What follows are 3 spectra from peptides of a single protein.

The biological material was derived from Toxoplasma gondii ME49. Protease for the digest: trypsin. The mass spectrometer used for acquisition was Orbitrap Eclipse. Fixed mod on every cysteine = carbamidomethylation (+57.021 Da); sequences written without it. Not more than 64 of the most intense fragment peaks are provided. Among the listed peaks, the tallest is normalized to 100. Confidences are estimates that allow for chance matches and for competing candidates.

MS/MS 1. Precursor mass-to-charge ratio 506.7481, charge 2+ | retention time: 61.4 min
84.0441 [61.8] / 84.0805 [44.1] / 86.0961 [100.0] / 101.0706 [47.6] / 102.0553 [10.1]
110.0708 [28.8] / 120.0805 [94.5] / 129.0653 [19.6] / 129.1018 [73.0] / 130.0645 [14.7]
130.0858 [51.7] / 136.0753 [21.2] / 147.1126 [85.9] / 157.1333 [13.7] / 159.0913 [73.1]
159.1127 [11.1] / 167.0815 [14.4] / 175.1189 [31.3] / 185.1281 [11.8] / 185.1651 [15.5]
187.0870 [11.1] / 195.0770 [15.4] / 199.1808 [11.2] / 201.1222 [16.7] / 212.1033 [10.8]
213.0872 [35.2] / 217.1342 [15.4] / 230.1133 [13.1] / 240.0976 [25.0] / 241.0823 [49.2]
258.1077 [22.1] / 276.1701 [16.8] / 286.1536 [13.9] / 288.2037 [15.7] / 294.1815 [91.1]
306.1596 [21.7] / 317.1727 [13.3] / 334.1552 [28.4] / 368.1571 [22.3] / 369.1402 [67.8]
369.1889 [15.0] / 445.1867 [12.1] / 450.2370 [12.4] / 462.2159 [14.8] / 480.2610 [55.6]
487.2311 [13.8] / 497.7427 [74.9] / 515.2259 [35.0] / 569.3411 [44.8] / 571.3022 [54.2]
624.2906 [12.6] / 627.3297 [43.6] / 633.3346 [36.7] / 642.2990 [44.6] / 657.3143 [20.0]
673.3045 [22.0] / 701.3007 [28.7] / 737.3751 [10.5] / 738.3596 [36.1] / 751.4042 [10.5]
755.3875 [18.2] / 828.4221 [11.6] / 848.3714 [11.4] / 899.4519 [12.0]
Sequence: QEQFWFK [0.99]
Fragment matches: 84.04 = immonium E-H2O | 84.08 = immonium K-NH3 | 101.07 = a(1) | 102.06 = immonium E | 120.08 = immonium F | 129.10 = y(1)-H2O | 130.09 = y(1)-NH3 | 147.11 = y(1) | 159.09 = immonium W | 230.11 = a(2) | 240.10 = b(2)-H2O | 241.08 = b(2)-NH3 | 258.11 = b(2) | 276.17 = y(2)-H2O | 294.18 = y(2) | 306.16 = internal FW-CO | 334.16 = internal FW | 368.16 = b(3)-H2O | 369.14 = b(3)-NH3 | 462.22 = internal QFW | 480.26 = y(3) | 497.74 = precursor-H2O++ | 515.23 = b(4)-H2O | 627.33 = y(4) | 701.30 = b(5)-H2O | 738.36 = y(5)-NH3 | 755.39 = y(5) | 848.37 = b(6)-H2O

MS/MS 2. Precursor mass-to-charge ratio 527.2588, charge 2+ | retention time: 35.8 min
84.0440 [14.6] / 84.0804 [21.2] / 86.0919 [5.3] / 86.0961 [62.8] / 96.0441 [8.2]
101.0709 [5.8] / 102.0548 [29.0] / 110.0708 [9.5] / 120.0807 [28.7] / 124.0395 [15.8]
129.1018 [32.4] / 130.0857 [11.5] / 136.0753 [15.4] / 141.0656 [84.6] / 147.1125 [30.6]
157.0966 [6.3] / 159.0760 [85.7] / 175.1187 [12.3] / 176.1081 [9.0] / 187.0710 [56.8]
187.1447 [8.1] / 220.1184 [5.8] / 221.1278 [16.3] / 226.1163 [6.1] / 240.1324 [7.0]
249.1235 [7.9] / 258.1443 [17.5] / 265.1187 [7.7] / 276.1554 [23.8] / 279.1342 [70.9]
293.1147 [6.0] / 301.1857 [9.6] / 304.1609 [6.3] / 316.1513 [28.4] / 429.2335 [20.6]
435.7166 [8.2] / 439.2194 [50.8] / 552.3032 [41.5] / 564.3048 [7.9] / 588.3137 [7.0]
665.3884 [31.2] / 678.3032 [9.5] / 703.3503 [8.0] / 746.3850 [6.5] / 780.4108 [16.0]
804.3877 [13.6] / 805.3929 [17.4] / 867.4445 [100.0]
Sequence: GESDLLYEK [0.99]
Fragment matches: 84.04 = immonium E-H2O | 84.08 = immonium K-NH3 | 86.10 = immonium L/I | 102.05 = immonium E | 129.10 = y(1)-H2O | 130.09 = y(1)-NH3 | 136.08 = immonium Y | 147.11 = y(1) | 159.08 = a(2) | 187.07 = b(2) | 258.14 = y(2)-H2O | 265.12 = internal YE-CO | 276.16 = y(2) | 293.11 = internal YE | 316.15 = internal SDL | 429.23 = internal SDLL | 439.22 = y(3) | 552.30 = y(4) | 665.39 = y(5) | 780.41 = y(6) | 867.44 = y(7)

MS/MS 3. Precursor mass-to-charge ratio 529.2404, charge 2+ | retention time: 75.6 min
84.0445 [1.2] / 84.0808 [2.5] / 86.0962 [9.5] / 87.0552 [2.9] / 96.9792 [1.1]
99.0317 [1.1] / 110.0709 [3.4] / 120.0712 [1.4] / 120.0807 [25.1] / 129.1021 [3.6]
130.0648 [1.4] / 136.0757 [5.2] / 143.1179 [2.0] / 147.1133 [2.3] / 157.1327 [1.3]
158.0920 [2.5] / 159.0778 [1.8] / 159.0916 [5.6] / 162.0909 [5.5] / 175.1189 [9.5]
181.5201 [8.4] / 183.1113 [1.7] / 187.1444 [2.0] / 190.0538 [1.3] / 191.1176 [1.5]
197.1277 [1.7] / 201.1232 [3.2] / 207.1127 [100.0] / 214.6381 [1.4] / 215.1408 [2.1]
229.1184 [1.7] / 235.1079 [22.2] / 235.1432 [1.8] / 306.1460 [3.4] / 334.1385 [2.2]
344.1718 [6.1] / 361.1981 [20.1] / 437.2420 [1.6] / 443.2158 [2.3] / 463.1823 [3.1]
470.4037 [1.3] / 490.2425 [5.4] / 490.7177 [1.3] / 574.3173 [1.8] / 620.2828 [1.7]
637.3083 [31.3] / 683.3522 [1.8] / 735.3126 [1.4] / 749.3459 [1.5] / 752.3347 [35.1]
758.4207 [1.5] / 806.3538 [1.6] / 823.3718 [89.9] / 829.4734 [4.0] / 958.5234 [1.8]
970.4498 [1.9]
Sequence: SFADFEWR [0.99]
Fragment matches: 84.04 = immonium E-H2O | 120.08 = immonium F | 158.09 = y(1)-NH3 | 159.09 = immonium W | 175.12 = y(1) | 207.11 = a(2) | 235.11 = b(2) | 306.15 = b(3) | 334.14 = internal FAD | 344.17 = y(2)-NH3 | 361.20 = y(2) | 463.18 = internal ADFE | 490.24 = y(3) | 620.28 = y(4)-NH3 | 637.31 = y(4) | 735.31 = y(5)-NH3 | 752.33 = y(5) | 806.35 = y(6)-NH3 | 823.37 = y(6) | 970.45 = y(7)

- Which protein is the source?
  Crooked neck family 1 protein isoform 2, putative (TGME49_269200, S8EY47).

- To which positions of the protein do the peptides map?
  QEQFWFK (164-170), GESDLLYEK (301-309), SFADFEWR (569-576).

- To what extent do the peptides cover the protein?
  3% coverage, from 24 of 686 residues.